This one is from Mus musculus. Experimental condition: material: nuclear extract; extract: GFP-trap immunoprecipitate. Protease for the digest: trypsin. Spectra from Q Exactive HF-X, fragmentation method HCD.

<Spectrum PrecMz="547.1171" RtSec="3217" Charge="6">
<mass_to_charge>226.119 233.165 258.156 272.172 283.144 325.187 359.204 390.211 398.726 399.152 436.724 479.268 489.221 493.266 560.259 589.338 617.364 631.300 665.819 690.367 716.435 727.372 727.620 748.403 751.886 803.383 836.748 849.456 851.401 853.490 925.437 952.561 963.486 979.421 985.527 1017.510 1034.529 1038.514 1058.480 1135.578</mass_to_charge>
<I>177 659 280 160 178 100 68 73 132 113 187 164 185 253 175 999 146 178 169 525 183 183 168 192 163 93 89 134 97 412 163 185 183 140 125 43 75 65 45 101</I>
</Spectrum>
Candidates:
- VGRKDGQMLPGEDEPLHALVTANTMENVKK 0.90
Mods: none
Theoretical neutral mass: 3276.6595 Da
Precursor mass error: -0.2 ppm
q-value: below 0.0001
Protein: Splicing factor 1 (Sf1, Q64213)
Observed mass: 3276.659 Da
Annotated peaks:
493.266: b9++
748.403: y6
436.724: b8++
963.486: y8
617.364: y5
849.456: y7
985.527: b9
1135.578: y10
1034.529: y9
1017.510: y9-NH3